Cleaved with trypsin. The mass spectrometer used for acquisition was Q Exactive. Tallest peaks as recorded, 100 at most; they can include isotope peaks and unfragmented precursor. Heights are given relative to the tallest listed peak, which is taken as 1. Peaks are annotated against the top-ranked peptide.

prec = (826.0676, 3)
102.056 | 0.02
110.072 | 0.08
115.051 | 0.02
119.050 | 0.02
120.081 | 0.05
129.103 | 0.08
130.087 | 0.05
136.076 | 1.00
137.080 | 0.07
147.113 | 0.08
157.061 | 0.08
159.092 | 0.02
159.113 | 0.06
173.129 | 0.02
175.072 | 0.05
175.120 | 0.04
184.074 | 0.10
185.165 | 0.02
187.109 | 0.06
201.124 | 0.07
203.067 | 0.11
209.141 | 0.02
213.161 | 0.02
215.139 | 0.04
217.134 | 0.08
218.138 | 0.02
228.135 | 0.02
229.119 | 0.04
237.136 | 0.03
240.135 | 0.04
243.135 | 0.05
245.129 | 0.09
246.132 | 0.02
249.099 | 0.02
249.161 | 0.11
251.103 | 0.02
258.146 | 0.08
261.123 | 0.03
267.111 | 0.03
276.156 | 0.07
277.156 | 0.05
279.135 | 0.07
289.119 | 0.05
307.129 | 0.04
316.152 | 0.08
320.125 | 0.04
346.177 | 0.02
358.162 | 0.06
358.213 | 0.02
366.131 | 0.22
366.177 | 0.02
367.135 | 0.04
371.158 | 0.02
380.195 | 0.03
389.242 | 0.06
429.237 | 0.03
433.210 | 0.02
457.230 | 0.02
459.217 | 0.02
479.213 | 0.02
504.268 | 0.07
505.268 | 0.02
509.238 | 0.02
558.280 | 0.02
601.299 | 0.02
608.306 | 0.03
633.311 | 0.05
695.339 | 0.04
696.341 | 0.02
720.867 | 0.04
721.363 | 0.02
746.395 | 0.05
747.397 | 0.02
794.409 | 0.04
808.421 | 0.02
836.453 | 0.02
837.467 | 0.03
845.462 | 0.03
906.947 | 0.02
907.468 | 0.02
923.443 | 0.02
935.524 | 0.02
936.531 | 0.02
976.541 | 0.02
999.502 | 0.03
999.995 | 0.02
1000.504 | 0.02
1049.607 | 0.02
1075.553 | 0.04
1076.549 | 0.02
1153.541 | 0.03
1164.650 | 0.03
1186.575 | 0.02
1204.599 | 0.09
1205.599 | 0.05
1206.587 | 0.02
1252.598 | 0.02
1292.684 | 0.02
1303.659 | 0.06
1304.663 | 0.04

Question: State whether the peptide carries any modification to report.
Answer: None to report.

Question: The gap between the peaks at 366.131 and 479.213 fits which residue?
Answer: Taking the difference yields 113.082, in agreement with leucine or isoleucine (L/I), residue mass 113.084.

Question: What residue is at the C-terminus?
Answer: That is lysine (K).

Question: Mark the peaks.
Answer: 147.113 y1+ +K; 276.156 y2+ +E; 389.242 y3+ +I; 504.268 y4+ +D; 633.311 y5+ +E; 746.395 y6+ +L; 845.462 y7+ +V; 1075.553 y9+ +TE; 1204.599 y10+ +E; 1303.659 y11+ +V; 720.867 y12++ +H; 999.502 y17++; 203.067 b2+ +SD; 366.131 b3+ +Y; 479.213 b4+ +L; 129.103 y1-H2O+; 130.087 y1-NH3+; 258.146 y2-H2O+; 175.072 a2+; 159.113 int SV-CO; 173.129 int LS-CO; 185.165 int VL-CO; 187.109 int SV; 201.124 int LS; 209.141 int HV-CO; 213.161 int VL; 215.139 int EI-CO; 229.119 int VE; 237.136 int HV; 243.135 int EI; 249.099 int EH-H2O; 249.161 int YL-CO; 267.111 int EH; 277.156 int YL; 316.152 int SVE; 358.162 int LED; 366.177 int EHV; 380.195 int IEH; 429.237 int LSVE; 457.230 int VLED; 509.238 int EIEH; 102.056 imm E; 110.072 imm H; 136.076 imm Y; 137.080 imm Y isotope; 367.135 b3+ isotope; 505.268 y4+ isotope; 721.363 y12++ isotope; 747.397 y6+ isotope; 999.995 y17++ isotope; 1000.504 y17++ 2nd isotope; 1076.549 y9+ isotope; 1205.599 y10+ isotope; 1304.663 y11+ isotope

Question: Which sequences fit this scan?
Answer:
- SDYLSVEIEHVETEVLEDIEK, almost certain, 99%

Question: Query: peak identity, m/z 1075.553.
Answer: m/z 1075.553 is due to y9+, that is, the last 9 residues (TEVLEDIEK), charge 1+.

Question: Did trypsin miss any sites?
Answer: It has none.